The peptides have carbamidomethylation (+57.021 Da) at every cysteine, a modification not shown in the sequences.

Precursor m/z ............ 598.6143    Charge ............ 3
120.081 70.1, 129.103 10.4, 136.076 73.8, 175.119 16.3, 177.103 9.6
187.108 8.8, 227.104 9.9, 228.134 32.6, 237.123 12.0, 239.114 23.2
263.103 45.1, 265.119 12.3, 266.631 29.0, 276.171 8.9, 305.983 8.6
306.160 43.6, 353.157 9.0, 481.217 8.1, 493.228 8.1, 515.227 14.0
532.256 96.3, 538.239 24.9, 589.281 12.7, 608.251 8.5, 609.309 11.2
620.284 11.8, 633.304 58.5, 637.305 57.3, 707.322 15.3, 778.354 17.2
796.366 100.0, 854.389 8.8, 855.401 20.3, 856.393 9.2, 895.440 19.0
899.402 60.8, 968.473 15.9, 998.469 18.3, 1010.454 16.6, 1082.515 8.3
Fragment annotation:
175.12 y1 +R
306.16 y2 +M
532.26 y4 +PE
266.63 y4 2+
633.30 y5 +T
796.37 y6 +Y
895.44 y7 +V
1010.45 y8 +D
239.11 b2 +TH
353.16 b3 +N
481.22 b4 +Q
538.24 b5 +G
637.31 b6 +V
899.40 b8 +FD
998.47 b9 +V
515.23 y4-NH3
620.28 b6-NH3
609.31 a6
227.10 int. PE
237.12 int. YT-CO
263.10 int. FD
265.12 int. YT
120.08 immonium F
136.08 immonium Y
Leading candidate: THNQGVFDVYTPEMR (confidence 0.99)
PTMs: none; Calculated mass: 1792.8203 Da; Share of listed intensity explained: 81%; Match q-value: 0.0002; Source protein: Formate acetyltransferase (plfB, Q189V5); Observed mass: 1792.821 Da

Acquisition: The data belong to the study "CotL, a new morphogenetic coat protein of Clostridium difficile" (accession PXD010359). Source species: Clostridioides difficile 630. Proteolysis: trypsin. The measurements used Q Exactive HF as the mass spectrometer and HCD for fragmentation.